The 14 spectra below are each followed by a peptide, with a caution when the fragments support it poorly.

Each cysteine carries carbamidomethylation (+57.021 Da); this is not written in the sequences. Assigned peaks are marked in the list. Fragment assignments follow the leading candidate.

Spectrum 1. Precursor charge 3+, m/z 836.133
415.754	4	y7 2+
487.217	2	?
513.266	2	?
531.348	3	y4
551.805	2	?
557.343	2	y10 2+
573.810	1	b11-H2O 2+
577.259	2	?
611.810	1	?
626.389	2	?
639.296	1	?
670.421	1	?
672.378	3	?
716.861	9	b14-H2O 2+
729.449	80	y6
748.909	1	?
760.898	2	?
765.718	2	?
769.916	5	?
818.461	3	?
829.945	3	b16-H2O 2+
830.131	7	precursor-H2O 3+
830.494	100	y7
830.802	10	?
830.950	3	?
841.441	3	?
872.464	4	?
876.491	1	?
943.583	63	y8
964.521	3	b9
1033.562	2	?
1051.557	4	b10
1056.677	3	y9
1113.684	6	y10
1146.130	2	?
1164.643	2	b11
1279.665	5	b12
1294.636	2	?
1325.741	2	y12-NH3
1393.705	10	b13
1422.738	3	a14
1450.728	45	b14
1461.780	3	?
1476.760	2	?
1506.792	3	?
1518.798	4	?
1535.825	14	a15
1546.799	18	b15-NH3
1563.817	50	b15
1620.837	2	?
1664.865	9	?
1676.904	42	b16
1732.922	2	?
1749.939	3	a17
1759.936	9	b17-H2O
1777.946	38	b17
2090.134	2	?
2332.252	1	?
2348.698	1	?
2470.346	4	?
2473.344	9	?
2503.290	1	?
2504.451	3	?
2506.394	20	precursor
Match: GIAVHPELFSIDNGLLTPTLK[Lactyl]AK - 40%; alternatively another sequence or form - 60%

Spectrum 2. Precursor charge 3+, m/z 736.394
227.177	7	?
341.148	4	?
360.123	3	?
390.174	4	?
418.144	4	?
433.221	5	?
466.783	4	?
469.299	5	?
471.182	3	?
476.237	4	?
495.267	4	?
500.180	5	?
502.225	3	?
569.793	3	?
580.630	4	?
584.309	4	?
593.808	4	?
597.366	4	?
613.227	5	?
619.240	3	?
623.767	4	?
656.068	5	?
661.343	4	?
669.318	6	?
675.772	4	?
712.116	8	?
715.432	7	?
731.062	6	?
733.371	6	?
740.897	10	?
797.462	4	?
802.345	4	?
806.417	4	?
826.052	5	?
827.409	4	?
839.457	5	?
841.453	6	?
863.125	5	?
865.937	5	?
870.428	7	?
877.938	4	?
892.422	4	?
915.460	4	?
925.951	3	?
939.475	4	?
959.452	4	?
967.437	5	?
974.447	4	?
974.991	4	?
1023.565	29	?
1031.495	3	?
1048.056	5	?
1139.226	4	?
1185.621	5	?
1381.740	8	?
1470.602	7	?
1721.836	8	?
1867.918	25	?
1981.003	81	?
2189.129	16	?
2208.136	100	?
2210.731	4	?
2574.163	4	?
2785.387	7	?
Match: no peptide assigned

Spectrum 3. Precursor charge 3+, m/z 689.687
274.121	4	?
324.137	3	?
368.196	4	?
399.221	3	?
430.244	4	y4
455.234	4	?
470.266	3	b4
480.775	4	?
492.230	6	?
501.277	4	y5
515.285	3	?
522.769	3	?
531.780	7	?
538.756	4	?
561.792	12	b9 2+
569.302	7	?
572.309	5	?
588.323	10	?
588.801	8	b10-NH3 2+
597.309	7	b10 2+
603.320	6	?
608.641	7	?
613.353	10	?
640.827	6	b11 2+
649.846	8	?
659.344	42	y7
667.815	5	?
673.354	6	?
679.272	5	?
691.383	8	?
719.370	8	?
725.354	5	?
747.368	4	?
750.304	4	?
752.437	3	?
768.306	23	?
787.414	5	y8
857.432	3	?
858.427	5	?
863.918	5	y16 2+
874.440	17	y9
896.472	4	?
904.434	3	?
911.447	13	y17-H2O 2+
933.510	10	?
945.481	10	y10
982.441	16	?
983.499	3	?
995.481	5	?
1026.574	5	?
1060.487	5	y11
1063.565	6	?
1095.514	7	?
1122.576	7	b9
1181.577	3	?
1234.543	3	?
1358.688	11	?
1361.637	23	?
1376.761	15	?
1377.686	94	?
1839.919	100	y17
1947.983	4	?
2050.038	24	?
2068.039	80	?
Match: NILEK[Lactyl]HSLDASQGTATGPR - 45%; alternatively another sequence or form - 55%

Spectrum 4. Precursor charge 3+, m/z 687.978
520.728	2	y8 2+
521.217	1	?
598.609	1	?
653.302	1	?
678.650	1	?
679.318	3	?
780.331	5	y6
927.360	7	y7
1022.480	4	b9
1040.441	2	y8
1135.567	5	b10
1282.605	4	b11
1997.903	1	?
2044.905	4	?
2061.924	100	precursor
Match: AHEHIFGMVLM[Oxidation]NDW[Dioxidation]SAR - 35%; alternatively another sequence or form - 65%

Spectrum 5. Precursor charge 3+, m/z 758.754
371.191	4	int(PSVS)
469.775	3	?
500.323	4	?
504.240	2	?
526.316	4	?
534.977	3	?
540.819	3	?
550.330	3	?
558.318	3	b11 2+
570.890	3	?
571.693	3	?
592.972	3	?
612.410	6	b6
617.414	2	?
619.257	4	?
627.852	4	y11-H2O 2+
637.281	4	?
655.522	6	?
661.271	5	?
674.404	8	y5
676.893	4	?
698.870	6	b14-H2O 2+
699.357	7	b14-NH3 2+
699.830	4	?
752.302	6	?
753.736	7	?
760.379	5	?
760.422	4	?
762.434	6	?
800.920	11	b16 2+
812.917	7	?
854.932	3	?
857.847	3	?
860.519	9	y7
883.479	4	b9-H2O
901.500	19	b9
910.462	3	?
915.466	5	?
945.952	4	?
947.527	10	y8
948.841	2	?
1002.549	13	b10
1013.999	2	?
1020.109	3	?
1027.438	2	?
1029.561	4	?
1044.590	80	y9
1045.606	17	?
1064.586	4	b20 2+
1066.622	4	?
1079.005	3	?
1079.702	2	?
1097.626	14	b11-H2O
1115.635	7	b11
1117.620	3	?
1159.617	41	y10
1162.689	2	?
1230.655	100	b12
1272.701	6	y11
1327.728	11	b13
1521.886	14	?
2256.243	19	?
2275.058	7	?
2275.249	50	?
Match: KGSLLIDSSTIDPSVSK[hydroxyisobutyryl]ELAK - 40%; alternatively another sequence or form - 60%

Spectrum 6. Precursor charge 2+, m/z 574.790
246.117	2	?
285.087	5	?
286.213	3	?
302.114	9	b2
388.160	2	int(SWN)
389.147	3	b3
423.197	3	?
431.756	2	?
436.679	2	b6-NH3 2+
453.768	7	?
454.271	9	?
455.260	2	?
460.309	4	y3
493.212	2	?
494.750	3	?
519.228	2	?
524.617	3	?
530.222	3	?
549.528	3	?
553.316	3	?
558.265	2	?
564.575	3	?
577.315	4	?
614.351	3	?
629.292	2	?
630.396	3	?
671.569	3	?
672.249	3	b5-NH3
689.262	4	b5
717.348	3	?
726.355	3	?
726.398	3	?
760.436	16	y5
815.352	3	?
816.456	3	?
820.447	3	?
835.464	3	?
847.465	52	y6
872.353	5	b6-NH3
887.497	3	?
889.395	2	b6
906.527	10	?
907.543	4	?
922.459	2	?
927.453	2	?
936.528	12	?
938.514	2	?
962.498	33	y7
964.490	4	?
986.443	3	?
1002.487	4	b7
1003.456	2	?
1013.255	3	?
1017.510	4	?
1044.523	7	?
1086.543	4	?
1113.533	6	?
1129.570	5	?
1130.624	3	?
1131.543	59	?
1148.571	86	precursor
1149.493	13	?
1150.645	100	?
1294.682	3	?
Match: WDSWNK[Lactyl]LK - 80%; alternatively WDSWNKLK[Lactyl] - 10%

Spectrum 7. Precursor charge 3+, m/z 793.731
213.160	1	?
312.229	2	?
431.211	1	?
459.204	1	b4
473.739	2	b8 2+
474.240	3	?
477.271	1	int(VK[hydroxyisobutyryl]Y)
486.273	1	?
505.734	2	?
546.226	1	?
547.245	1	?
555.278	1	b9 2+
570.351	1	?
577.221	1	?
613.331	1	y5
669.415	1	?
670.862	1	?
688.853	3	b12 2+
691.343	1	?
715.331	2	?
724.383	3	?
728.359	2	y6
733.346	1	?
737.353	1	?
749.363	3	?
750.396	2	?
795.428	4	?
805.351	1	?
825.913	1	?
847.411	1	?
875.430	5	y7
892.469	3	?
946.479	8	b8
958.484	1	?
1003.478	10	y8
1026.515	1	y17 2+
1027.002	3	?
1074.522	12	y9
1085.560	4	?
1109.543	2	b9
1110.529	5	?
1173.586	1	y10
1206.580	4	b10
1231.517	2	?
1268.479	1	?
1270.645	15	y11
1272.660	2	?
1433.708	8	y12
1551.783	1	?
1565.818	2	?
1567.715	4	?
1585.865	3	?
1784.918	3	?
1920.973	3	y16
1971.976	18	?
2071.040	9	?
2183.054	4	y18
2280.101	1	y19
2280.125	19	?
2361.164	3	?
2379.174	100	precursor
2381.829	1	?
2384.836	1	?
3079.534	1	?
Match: VPMMSSVK[hydroxyisobutyryl]YPVAQFDDHTLK - 75%; alternatively another sequence or form - 25%

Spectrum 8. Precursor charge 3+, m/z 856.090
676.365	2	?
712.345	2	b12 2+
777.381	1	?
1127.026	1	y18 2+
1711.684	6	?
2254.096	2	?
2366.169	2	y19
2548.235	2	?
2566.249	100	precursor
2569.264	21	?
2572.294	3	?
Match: AELDTEHTQK[hydroxyisobutyryl]ALEMEHTQQLK - 25%; alternatively another sequence or form - 75%

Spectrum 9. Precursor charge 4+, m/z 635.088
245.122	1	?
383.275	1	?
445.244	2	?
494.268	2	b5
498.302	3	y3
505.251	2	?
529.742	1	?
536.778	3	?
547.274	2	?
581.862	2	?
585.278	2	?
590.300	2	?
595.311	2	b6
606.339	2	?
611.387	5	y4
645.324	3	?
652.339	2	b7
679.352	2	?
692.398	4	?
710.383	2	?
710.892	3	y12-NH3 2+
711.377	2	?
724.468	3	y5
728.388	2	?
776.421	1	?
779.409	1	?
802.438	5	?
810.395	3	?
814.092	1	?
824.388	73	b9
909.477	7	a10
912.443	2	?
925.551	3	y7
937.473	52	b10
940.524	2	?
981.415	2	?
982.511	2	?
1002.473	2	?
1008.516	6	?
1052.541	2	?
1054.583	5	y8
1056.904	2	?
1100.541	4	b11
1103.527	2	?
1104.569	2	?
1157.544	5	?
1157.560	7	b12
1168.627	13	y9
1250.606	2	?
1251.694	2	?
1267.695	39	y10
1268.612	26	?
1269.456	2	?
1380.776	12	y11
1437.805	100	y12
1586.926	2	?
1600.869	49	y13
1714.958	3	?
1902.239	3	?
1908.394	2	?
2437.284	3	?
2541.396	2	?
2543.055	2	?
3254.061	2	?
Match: VGSHITGGDIYGIVNENSLIK[hydroxyisobutyryl]HK - 90%
Modified residues: hydroxyisobutyrylation on K21
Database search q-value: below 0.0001

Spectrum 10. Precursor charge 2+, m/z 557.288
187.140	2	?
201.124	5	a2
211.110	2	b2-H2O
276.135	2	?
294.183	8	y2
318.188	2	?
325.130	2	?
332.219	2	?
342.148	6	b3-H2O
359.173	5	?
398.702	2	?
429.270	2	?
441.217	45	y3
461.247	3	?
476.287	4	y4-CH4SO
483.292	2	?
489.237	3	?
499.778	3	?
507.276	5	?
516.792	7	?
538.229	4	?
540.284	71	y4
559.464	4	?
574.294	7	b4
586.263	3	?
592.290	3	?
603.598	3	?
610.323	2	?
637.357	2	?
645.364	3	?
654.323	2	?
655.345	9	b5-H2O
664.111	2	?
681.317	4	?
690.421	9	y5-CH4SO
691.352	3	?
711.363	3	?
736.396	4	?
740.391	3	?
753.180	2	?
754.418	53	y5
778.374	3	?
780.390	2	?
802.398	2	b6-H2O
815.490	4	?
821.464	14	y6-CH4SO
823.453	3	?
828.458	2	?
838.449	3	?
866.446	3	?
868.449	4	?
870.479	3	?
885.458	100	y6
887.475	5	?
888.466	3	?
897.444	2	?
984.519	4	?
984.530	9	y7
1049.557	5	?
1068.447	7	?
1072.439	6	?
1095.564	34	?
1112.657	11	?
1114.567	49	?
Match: EVMK[hydroxyisobutyryl]VM[Oxidation]FK - 90%
Modified residues: hydroxyisobutyrylation on K4 and oxidation on M6
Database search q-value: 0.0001

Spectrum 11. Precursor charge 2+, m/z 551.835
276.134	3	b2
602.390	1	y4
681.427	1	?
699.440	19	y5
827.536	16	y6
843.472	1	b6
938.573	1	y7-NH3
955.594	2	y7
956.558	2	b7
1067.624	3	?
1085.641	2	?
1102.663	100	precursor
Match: FQKPK[hydroxyisobutyryl]QLK - 85%; alternatively another sequence or form - 15%
Modified residues: hydroxyisobutyrylation on K5
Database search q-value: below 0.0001

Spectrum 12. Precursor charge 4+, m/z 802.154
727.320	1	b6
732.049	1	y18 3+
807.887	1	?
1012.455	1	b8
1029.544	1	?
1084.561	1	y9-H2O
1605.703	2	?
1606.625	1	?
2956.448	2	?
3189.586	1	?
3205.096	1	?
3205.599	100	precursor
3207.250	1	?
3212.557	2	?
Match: HLCTNTWVHSTNIPIDK[hydroxyisobutyryl]EEEKPVMLK - 20%; alternatively HLCTNTWVHSTNIPIDKEEEK[hydroxyisobutyryl]PVMLK - 5%; alternatively HLCTNTWVHSTNIPIDKEEEKPVMLK[hydroxyisobutyryl] - 5%; alternatively another sequence or form - 70%

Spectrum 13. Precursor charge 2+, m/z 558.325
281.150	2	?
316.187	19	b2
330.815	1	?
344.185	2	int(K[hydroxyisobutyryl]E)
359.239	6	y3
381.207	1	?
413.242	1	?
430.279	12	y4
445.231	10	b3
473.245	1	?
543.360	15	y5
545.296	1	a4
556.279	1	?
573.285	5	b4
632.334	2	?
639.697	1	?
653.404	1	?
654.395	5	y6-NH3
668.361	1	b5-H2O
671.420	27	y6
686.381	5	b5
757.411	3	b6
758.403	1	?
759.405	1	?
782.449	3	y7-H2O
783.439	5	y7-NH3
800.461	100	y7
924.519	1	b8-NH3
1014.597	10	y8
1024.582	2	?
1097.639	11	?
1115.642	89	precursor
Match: TK[hydroxyisobutyryl]EQLAALR - 90%
Modified residues: hydroxyisobutyrylation on K2
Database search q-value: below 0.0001

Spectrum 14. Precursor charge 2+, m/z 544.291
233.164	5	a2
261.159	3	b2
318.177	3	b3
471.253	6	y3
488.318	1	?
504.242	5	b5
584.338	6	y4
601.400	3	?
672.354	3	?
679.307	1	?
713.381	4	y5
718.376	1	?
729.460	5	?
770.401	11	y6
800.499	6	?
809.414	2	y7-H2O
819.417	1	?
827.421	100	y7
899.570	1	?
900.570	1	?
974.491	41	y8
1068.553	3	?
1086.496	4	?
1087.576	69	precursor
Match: IFGGEIK[hydroxyisobutyryl]TH - 90%
Modified residues: hydroxyisobutyrylation on K7
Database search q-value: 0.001

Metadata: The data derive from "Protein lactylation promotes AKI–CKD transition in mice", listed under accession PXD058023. Species of origin: Mus musculus. Proteolytic enzyme: trypsin. Data acquired on timsTOF Pro. Note that fragments of known charge are reported as if singly charged.